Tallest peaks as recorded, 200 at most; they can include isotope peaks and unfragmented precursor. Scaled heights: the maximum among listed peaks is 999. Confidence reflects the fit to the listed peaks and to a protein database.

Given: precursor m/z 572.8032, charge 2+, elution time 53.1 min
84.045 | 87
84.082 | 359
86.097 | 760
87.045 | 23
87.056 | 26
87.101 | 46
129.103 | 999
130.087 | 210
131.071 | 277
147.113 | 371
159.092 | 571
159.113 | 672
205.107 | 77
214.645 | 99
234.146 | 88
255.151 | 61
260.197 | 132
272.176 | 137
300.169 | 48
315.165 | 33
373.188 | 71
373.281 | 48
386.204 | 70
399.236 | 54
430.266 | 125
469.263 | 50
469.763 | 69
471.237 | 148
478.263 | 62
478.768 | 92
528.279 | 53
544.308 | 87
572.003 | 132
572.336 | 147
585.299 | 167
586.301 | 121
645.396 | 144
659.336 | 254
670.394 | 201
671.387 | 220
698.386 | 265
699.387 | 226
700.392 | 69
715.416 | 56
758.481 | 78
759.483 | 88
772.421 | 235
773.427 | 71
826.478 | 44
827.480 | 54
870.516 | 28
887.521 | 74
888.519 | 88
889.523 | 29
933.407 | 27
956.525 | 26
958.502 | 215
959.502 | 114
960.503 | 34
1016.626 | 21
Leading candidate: SVWLDNPVSK
Confidence: 0.99
Also possible: none
Bonds covered: 7 of 9; Species: Plasmodium falciparum
Peaks accounted for:
84.082: immonium K-17
86.097: immonium L/I
87.056: immonium N
87.101: immonium L/I 13C
129.103: y1-18
130.087: y1-17
147.113: y1
159.092: immonium W
159.113: a2
234.146: y2
272.176: internal WL-28
300.169: internal WL
373.188: b3
430.266: y4
471.237: y8-17(2+)
544.308: y5
659.336: y6
772.421: y7
773.427: y7 13C
958.502: y8
959.502: y8 13C
960.503: y8 13C2

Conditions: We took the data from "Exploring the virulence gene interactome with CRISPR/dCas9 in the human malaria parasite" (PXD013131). The biological source of the sample is Plasmodium falciparum 3D7. Conditions of this sample: strain: 3D7. The enzyme used for digestion was trypsin. Acquisition: HCD on Q Exactive HF-X.